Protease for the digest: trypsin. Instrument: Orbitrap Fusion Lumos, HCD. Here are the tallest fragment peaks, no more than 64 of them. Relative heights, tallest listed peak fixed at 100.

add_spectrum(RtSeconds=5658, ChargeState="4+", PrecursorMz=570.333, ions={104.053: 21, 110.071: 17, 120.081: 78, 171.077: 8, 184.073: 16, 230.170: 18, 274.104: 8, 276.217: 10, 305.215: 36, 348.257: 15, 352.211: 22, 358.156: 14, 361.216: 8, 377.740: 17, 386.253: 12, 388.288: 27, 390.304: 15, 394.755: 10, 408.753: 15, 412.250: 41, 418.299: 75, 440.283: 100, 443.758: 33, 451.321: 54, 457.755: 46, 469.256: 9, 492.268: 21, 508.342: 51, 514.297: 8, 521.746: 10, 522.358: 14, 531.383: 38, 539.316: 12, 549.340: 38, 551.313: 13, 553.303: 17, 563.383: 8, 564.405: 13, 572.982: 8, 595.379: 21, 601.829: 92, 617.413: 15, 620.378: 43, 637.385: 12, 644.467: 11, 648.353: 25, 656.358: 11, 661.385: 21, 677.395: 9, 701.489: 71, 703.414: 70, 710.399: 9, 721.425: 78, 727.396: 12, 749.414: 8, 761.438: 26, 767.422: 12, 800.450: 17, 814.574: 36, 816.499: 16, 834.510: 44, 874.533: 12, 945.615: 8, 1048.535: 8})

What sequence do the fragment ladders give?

From precursor m/z 570.333 and charge 4+, the neutral mass comes to 2277.303 Da.

With water plus a proton (19.018) as the starting point, the y ladder from the C-terminus reads:
y1 451.321: +432.303 = K(+304.21)
y2 522.358: +71.037 = A
y3 637.385: +115.027 = D
y4 800.450: +163.065 = Y
Delta mass, final y ion to intact peptide (MH+): 1477.86 = residues not identified by this step

Take a proton (1.007) as the start and read the b series from the N-terminus:
b1 418.299: +417.292 = L/I with the terminal +304.21
b2 531.383: +113.084 = L/I
b3 644.467: +113.084 = L/I
b4 701.489: +57.022 = G
b5 814.574: +113.085 = L/I
b6 945.615: +131.041 = M

From b 945.615, y 800.450 and the neutral mass: 533.25 = residues not identified by this step

Sequence with mass gaps: [TMTpro]-LLLGLM[gap 533.25]YDAK[TMTpro]. Any L could be I.

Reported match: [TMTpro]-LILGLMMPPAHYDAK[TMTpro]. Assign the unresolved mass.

533.25 = MPPAH (calculated 533.242)
Total: 2277.287 Da calculated, 2277.303 Da from the precursor.

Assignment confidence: fairly confident
What each peak is:
Imm-M: 104.05
Imm-H: 110.07
cleaved tag: 305.22
a1: 390.30
b1: 418.30
y1: 451.32
y5^2: 469.26
y2: 522.36
b2: 531.38
y7^2: 553.30
y8^2: 601.83
y3: 637.39
b3: 644.47
b4: 701.49
y4: 800.45
b5: 814.57
b6: 945.62